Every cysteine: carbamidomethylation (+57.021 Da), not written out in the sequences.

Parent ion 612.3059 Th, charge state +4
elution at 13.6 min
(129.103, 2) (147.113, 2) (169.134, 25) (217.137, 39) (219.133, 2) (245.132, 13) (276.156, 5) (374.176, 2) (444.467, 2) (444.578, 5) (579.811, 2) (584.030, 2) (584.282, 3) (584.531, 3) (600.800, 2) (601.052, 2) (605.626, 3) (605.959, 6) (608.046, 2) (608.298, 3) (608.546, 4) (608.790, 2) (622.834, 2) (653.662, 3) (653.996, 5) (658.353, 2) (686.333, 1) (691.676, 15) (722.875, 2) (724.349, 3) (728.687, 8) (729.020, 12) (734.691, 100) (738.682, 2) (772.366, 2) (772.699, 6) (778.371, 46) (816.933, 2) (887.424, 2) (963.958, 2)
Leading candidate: LMENGRWDEANAEKQRLEEK
Estimated confidence: 0.99
Modified residues: none | Formula: C102H164N32O36S | Error: +9.7 ppm | From protein: Oxysterol-binding protein 1 (OSBP, P22059) | Location: 723-742 | Neutral mass: 2445.194 Da | Stretches of unproven order: G5-W7, N11-E18
Annotated peaks:
129.103,y1-H2O+
147.113,y1+
217.137,a2+
245.132,b2+
276.156,y2+
374.176,b3+
584.030,y19++++
584.282,y19++++ 13C
584.531,y19++++ 13C2
608.046,prec-NH3++++
608.298,prec-NH3++++ 13C
608.546,prec-NH3++++ 13C2
622.834,y10++
653.662,y16+++
653.996,y16+++ 13C
658.353,y11++
691.676,y17+++
722.875,y12++
724.349,b18+++
734.691,y18+++
778.371,y19+++
887.424,b7+

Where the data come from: Sampled organism(s): Homo sapiens. The sample: clinical group: histologically normal; time: fetal; material: ovary; extract: basic reversed-phase peptide fractionation; method: basic reversed-phase fractionation, LTQ Orbitrap Velos; fraction: 01. The enzyme used for digestion was trypsin. Note that fragmentation was by HCD.